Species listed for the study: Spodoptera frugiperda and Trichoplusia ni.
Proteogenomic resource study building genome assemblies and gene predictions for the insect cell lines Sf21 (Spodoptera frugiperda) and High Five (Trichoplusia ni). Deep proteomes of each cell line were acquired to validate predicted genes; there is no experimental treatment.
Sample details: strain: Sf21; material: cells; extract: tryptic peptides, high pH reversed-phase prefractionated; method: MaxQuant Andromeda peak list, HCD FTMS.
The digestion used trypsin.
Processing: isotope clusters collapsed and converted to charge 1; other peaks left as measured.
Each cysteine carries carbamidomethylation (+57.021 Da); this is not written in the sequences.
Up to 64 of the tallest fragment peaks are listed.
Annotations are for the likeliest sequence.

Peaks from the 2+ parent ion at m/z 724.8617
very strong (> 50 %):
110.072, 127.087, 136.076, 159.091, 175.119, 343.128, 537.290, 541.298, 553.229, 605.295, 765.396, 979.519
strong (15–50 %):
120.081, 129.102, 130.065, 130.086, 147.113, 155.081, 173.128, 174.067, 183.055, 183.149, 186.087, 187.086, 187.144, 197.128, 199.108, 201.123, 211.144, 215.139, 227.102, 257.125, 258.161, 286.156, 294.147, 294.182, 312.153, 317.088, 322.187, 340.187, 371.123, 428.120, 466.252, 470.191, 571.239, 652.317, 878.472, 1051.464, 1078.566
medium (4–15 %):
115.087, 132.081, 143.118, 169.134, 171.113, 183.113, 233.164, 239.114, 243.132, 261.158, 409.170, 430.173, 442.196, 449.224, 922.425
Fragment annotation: y1-H2O 129.102 | y1-NH3 130.086 | y1 147.113 | a2 183.149 | b2 211.144 | b3 340.187
Assignment: LPEIAATMQEMSK
Assignment confidence: 90%
Modifications: none | Theoretical neutral mass: 1447.7051 Da | Mass error: +2.6 ppm | Protein match: Charged multivesicular body protein 3 (Vps24, A0A1V0JHV4) | Protein positions: 120-132 | Organism: Spodoptera frugiperda | Order not shown by the fragments: L1-P2, I4-S12